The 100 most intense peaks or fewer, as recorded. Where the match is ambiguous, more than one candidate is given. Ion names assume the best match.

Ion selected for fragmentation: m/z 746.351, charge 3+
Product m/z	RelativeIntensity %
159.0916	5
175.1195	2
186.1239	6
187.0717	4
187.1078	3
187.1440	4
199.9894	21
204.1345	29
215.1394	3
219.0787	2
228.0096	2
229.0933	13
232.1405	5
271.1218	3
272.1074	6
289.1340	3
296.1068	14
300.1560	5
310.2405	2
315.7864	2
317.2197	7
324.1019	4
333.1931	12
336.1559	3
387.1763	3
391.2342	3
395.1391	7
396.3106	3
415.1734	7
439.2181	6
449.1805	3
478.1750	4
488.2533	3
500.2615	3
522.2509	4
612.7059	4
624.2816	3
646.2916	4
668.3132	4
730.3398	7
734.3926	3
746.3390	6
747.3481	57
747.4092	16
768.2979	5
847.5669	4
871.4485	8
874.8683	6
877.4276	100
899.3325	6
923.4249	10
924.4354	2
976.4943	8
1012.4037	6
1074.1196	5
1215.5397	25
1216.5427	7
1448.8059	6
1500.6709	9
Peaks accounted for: y2 at 204.1345 | y3 at 317.2197 | y7 at 734.3926 | y8 at 871.4485 | y10++ at 522.2509 | y12 at 1215.5397 | y15 at 1500.6709 | b2 at 289.1340 | b5 at 624.2816 | b8 at 923.4249 | b16++ at 874.8683 | y2-H2O at 186.1239 | y2-NH3 at 187.1078 | b2-H2O at 271.1218 | b2-NH3 at 272.1074 | internal IGE at 300.1560 | internal YAT at 336.1559 | internal C[Carbamidomethyl]YA at 395.1391 | b8 isotope at 924.4354 | y12 isotope at 1216.5427
Candidate: KC[Carbamidomethyl]YATIGEVGN[Deamidated]GDHMNTALGK
How sure: secure, 98%
Formula: C93H149N27O33S2
Theoretical neutral mass: 2236.0253 Da
Neutral mass: 2236.031 Da
Order not fixed by the main ion series: K1-C2, Y3-T5, G7-E8, G10-N11, G12-D13, M15-N16, T17-A18, G20-K21

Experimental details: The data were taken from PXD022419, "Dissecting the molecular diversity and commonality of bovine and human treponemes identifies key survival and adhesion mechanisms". Sample conditions: organism: Treponema phagedenis; material: cell pellet. The peptides come from proteins digested with trypsin. Instrument used: Q Exactive.